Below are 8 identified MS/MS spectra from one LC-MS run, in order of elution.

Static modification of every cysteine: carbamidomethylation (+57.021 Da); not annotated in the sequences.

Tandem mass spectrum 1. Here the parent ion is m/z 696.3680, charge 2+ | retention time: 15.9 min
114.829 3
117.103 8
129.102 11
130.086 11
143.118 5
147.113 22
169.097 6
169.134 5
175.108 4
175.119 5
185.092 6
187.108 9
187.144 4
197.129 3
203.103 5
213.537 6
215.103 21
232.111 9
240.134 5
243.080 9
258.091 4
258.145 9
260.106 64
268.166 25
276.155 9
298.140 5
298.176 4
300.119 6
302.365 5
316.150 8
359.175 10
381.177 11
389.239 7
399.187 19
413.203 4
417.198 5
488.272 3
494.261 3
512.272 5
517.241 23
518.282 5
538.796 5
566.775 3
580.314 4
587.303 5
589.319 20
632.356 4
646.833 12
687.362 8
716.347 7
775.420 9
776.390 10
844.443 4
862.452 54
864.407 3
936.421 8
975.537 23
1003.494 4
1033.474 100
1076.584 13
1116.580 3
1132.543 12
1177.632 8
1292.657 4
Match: VDTTISKEELEK
Confidence in the match: 99%
Other candidates: none
Formula: C59H102N14O24
Assigned peaks: 129.102 y1-18, 130.086 y1-17, 147.113 y1, 175.108 int TT-28, 185.092 int TT-18, 187.108 a2, 203.103 int TT, 215.103 b2, 258.145 y2-18, 276.155 y2, 298.140 b3-18, 316.150 b3, 389.239 y3, 399.187 b4-18, 417.198 b4, 488.272 y8(2+), 512.272 b5-18, 518.282 y4, 538.796 y9(2+), 580.314 y10-18(2+), 589.319 y10(2+), 646.833 y11(2+), 687.362 precursor-18(2+), 775.420 y6, 844.443 y7-18, 862.452 y7, 975.537 y8, 1003.494 b9, 1076.584 y9, 1116.580 b10, 1177.632 y10, 1292.657 y11

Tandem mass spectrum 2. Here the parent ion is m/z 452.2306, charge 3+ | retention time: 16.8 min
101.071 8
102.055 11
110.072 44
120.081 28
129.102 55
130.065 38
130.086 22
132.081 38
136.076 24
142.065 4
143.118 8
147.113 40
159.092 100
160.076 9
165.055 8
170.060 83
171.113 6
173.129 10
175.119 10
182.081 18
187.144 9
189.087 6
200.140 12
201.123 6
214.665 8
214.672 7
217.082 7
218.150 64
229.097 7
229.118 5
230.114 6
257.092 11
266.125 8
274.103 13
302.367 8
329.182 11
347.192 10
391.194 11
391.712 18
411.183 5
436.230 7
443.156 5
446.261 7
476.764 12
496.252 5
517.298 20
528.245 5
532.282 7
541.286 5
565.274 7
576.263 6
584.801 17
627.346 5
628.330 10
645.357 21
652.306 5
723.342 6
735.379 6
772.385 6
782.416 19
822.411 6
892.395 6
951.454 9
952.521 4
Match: WSEGLHQAVEAK
Confidence in the match: 99%
Other candidates: none
Formula: C60H91N17O19
Assigned peaks: 101.071 Q immonium, 102.055 E immonium, 110.072 H immonium, 129.102 y1-18, 130.086 y1-17, 143.118 int GL-28, 147.113 y1, 159.092 W immonium, 171.113 int GL, 189.087 int SE-28, 200.140 y2-18, 201.123 y2-17, 217.082 int SE, 218.150 y2, 229.118 int VE, 266.125 int HQ, 274.103 int SEG, 329.182 y3-18, 347.192 y3, 391.712 y7(2+), 411.183 b7-17(2+), 436.230 int GLHQ, 446.261 y4, 476.764 y9(2+), 517.298 y5, 532.282 y10-18(2+), 541.286 y10(2+), 584.801 y11(2+), 627.346 y6-18, 628.330 y6-17, 645.357 y6, 782.416 y7, 892.395 b8-17, 952.521 y9

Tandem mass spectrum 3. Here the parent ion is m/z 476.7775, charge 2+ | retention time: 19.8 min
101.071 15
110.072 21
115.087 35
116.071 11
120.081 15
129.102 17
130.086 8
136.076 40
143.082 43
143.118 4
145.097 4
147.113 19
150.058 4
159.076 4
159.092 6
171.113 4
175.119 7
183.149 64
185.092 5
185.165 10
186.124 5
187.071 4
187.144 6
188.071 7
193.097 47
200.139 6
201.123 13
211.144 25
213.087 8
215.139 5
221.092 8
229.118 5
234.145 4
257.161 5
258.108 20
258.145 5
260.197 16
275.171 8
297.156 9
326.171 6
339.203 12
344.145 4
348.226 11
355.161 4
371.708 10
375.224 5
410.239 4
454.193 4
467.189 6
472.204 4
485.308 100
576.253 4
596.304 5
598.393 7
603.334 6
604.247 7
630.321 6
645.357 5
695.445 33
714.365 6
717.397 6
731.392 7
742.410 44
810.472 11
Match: AADPIPLQK
Confidence in the match: 99%
Other candidates: none
Formula: C43H73N11O13
Assigned peaks: 101.071 Q immonium, 115.087 a2, 129.102 y1-18, 130.086 y1-17, 143.082 b2, 147.113 y1, 257.161 y2-18, 258.108 b3, 258.145 y2-17, 275.171 y2, 326.171 int DPI, 339.203 int PLQ, 348.226 y6(2+), 355.161 b4, 485.308 y4, 598.393 y5, 695.445 y6, 810.472 y7

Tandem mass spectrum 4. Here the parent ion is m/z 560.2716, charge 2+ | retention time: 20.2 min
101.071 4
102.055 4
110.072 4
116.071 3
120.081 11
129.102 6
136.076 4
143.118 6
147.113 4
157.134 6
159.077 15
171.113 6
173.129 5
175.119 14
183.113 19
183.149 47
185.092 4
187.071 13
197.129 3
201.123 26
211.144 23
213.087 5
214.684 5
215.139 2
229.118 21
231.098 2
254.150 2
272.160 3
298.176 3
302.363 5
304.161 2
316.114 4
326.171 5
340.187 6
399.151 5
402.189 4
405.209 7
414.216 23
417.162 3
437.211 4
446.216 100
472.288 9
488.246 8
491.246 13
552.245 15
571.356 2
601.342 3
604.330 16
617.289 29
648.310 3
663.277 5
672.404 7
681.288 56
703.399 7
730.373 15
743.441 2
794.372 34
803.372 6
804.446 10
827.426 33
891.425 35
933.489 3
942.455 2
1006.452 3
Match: LDPLEM(ox)TER
Confidence in the match: 99%
Other candidates: none
Formula: C46H78N12O18S
Assigned peaks: 102.055 E immonium, 175.119 y1, 183.149 int PL-28, 185.092 int DP-28, 201.123 a2, 211.144 int PL, 213.087 int DP, 229.118 b2, 231.098 int TE, 298.176 a3, 304.161 y2, 326.171 b3, 340.187 int PLE, 405.209 y3, 414.216 y7-64(2+), 437.211 y7-18(2+), 446.216 y7(2+), 488.246 y4-64, 552.245 y4, 617.289 y5-64, 663.277 y5-18, 681.288 y5, 730.373 y6-64, 794.372 y6, 827.426 y7-64, 891.425 y7, 942.455 y8-64, 1006.452 y8

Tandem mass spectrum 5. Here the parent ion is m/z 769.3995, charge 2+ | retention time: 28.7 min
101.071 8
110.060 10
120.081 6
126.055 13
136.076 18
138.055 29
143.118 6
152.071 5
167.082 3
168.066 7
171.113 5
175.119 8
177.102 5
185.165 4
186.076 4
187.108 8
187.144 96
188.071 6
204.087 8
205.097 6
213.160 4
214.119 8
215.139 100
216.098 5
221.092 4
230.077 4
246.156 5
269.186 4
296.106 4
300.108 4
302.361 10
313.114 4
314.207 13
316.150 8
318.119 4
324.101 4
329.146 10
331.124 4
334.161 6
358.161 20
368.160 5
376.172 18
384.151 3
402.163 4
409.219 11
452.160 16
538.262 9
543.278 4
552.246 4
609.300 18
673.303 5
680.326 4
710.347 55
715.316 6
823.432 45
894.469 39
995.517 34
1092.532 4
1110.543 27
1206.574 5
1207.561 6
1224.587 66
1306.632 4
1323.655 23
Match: TLVNDTAITAEYAR
Confidence in the match: 99%
Other candidates: none
Formula: C66H108N18O24
Assigned peaks: 136.076 Y immonium, 175.119 y1, 185.165 int LV-28, 187.144 a2, 213.160 int LV, 214.119 int VN, 215.139 b2, 230.077 int ND, 246.156 y2, 313.114 int NDT-18, 314.207 b3, 329.146 int VND, 331.124 int NDT, 402.163 int NDTA, 409.219 y3, 538.262 y4, 543.278 b5, 609.300 y5, 710.347 y6, 823.432 y7, 894.469 y8, 995.517 y9, 1092.532 y10-18, 1110.543 y10, 1206.574 y11-18, 1207.561 y11-17, 1224.587 y11, 1306.632 y12-17, 1323.655 y12

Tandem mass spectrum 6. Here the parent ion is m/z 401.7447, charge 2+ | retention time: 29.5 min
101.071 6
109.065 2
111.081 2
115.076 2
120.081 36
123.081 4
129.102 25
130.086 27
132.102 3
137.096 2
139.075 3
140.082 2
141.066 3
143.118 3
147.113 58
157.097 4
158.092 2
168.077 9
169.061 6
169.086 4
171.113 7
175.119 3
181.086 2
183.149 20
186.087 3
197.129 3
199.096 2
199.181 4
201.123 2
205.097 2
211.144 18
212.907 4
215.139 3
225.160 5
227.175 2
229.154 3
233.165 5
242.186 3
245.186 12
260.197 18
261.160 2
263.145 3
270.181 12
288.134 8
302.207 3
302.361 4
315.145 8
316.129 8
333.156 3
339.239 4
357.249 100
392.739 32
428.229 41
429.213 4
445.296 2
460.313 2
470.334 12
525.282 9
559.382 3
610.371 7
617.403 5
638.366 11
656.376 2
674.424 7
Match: QGFLPLK
Confidence in the match: 99%
Other candidates: none
Formula: C39H63N9O9
Assigned peaks: 101.071 a1, 120.081 F immonium, 129.102 y1-18, 130.086 y1-17, 147.113 y1, 158.092 a2, 168.077 b2-18, 169.061 b2-17, 183.149 int LP-28, 186.087 b2, 205.097 int GF, 211.144 int LP, 233.165 int FL-28, 242.186 y2-18, 260.197 y2, 261.160 int FL, 315.145 b3-18, 316.129 b3-17, 333.156 b3, 339.239 y3-18, 357.249 y3, 392.739 precursor-18(2+), 428.229 b4-18, 429.213 b4-17, 470.334 y4, 525.282 b5-18, 617.403 y5, 638.366 b6-18, 656.376 b6, 674.424 y6

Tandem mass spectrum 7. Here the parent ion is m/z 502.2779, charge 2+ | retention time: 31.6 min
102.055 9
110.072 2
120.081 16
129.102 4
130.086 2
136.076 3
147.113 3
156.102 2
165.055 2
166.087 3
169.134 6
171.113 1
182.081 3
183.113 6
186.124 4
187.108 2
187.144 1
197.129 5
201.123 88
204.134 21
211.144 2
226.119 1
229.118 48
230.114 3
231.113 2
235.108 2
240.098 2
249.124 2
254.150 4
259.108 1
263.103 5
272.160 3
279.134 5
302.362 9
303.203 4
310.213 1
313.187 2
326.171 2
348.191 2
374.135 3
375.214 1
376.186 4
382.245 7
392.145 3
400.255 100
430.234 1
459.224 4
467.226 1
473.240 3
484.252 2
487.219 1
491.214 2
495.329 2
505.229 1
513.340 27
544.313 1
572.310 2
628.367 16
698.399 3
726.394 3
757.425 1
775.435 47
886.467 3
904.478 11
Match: VEFDIPVGK
Confidence in the match: 99%
Other candidates: none
Formula: C47H74N10O14
Assigned peaks: 102.055 E immonium, 120.081 F immonium, 129.102 y1-18, 130.086 y1-17, 147.113 y1, 169.134 int PV-28, 186.124 y2-18, 187.108 y2-17, 197.129 int PV, 201.123 a2, 204.134 y2, 211.144 int IP, 229.118 b2, 235.108 int FD-28, 254.150 int PVG, 263.103 int FD, 303.203 y3, 310.213 int IPV, 326.171 int DIP, 348.191 a3, 374.135 int EFD-18, 376.186 b3, 382.245 y4-18, 392.145 int EFD, 400.255 y4, 473.240 int FDIP, 491.214 b4, 505.229 int EFDI, 513.340 y5, 628.367 y6, 757.425 y7-18, 775.435 y7, 886.467 y8-18, 904.478 y8

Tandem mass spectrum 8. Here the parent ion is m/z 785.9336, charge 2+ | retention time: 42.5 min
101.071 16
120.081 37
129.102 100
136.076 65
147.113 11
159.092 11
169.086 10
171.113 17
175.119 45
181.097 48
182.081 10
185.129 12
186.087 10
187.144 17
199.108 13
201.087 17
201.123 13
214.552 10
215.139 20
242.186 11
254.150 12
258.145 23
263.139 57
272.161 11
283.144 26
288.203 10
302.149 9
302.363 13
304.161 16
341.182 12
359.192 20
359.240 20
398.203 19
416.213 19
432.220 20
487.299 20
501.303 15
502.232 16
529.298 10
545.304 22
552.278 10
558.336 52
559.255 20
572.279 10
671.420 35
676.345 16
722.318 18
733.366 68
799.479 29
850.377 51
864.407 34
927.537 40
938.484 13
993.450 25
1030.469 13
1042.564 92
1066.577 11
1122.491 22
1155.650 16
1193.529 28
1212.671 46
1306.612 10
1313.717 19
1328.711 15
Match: SGLTGIDQQIAQALR
Confidence in the match: 99%
Other candidates: none
Formula: C66H115N21O23
Assigned peaks: 101.071 Q immonium, 175.119 y1, 254.150 int GLT-18, 258.145 b3, 272.161 int GLT, 288.203 y2, 341.182 b4-18, 359.192 b4, 359.240 y3, 398.203 b5-18, 416.213 b5, 487.299 y4, 501.303 a6, 529.298 b6, 558.336 y5, 671.420 y6, 799.479 y7, 927.537 y8, 1042.564 y9, 1155.650 y10, 1212.671 y11, 1313.717 y12

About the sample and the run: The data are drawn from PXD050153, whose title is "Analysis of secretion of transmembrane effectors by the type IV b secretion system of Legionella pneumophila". The sample was taken from Legionella pneumophila. The study asks how transmembrane-domain effectors of Legionella pneumophila are secreted by the type IVb (Dot/Icm) secretion system. Bacterial crude membranes were separated on a sucrose density gradient into 12 fractions, and fractions were analysed by in-gel digestion and LC-MS/MS to profile effector localisation. Some inner membrane samples were urea-extracted before analysis. Digest: trypsin. Instrument = Q Exactive; fragmentation = HCD.